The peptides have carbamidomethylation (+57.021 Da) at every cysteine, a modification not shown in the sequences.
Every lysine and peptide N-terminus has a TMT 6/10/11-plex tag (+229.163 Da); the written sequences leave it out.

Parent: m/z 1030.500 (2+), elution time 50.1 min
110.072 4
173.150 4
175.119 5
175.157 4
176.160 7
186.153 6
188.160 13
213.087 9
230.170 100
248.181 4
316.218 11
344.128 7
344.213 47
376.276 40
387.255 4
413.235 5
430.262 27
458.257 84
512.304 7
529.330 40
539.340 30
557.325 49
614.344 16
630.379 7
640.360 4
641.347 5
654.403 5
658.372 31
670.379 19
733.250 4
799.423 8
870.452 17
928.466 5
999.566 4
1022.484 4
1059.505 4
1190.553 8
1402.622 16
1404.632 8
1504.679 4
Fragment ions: 230.170 [intact tag]; 458.257 [b2]; 557.325 [b3]; 344.213 [b1]; 376.276 [y1]; 529.330 [a3]; 658.372 [b4]; 539.340 [y2]; 430.262 [a2]; 670.379 [y3]; 870.452 [b6]; 1402.622 [y9]; 316.218 [a1]; 213.087 [internal-PD]; 799.423 [y4]; 1190.553 [y7]; 630.379 [a4]; 344.128 [internal-PDM]; 928.466 [y5]; 641.347 [b4-NH3]; 640.360 [b4-H2O]; 733.250 [internal-PDMMEE]; 1059.505 [y6]
Assignment: NNVTPDMMEEMYK (confidence 0.99)
Mods: only the fixed ones; Monoisotopic mass: 2058.9830 Da; Share of listed intensity explained: 84%; Species: Mus musculus; Precursor neutral mass: 2058.985 Da; Residues whose order the peaks leave open: P5-D6

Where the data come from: The sample is from Mus musculus. Sample conditions: strain: C57BL/6 background; material: tibialis anterior muscle; health: mixed: healthy and Duchenne muscular dystrophy models; time: 16 weeks of age; multiplexed genotypes: wild type, mdx, mdx52 (3 mice each); fraction: IEF fraction 28. Digest: trypsin. Fragmentation by HCD; spectra measured on Q Exactive.